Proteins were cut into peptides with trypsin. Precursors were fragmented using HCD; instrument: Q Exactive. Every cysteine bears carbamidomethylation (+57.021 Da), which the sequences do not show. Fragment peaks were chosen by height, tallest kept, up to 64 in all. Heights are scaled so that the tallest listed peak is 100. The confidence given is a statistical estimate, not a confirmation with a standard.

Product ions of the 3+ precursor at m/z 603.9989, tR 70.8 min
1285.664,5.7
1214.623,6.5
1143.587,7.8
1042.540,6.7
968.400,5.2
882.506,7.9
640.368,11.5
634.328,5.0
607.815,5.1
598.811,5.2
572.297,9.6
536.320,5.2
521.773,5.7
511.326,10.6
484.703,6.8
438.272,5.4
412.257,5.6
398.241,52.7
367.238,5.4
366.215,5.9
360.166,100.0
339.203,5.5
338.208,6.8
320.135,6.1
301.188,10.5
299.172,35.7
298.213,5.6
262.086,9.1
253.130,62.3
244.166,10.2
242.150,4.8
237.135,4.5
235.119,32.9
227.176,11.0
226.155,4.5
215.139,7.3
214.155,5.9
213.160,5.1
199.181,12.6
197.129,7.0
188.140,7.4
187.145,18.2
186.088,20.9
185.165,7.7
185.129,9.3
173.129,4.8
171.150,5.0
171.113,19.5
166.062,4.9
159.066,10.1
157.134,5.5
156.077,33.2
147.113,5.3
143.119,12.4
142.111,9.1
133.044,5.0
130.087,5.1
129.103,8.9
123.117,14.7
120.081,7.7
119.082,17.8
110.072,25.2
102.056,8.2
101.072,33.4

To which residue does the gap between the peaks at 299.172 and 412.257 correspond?
The step is 113.085; leucine or isoleucine (L/I) has residue mass 113.084 and matches it.

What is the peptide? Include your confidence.
LGQLLAATCK(gg)ELPGPK (high)

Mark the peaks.
* 147.113 = y1
* 244.166 = y2
* 301.188 = y3
* 398.241 = y4
* 511.326 = y5
* 640.368 = y6
* 882.506 = y7
* 1042.540 = y8
* 521.773 = y8++
* 1143.587 = y9
* 572.297 = y9++
* 1214.623 = y10
* 607.815 = y10++
* 1285.664 = y11
* 171.113 = b2
* 299.172 = b3
* 412.257 = b4
* 129.103 = y1-H2O
* 130.087 = y1-NH3
* 226.155 = y2-H2O
* 598.811 = y10-H2O++
* 634.328 = y11-H2O++
* 143.119 = a2
* 298.213 = int LLA
* 101.072 = Q immonium
* 102.056 = E immonium
* 133.044 = C(cam) immonium